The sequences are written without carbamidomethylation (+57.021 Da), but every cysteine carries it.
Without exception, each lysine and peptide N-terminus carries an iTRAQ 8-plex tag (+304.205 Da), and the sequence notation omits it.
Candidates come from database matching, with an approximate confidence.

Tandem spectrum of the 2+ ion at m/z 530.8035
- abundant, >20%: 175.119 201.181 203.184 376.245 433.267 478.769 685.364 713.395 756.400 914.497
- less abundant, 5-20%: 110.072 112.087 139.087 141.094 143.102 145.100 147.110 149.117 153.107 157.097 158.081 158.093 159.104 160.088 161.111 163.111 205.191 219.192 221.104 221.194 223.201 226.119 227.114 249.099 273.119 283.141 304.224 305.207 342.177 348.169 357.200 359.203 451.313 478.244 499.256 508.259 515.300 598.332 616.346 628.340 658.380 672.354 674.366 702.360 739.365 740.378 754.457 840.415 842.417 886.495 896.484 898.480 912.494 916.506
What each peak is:
- imm R-NH3, 112.087
- y1-NH3, 158.093
- y1, 175.119
- y2-NH3, 273.119
- internal GPQ, 283.141
- b1, 376.245
- b2, 433.267
- y5, 628.340
- b4, 658.380
- y6, 685.364
- b6, 886.495
Matches:
1) AGPQIDR 85%
Modified residues: only the fixed ones | Chemical formula: C38[13C]7H77N14[15N]O14 | Bonds covered: 4 of 6 | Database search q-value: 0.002 | Measured neutral mass: 1059.592 Da | Specificity: one end was not made by the enzyme

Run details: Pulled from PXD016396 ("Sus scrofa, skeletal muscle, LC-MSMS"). Source species: Sus scrofa domesticus. Recorded for this sample: run type: fraction series; strain: Duroc x Landrace x Large White crossbred; material: longissimus dorsi skeletal muscle; multiplexed diets: control (1.31% lysine), lysine deficiency (0.83% lysine), lysine rescue, pooled reference; fraction: 8. The digestion used trypsin. Measured on Orbitrap Fusion (HCD).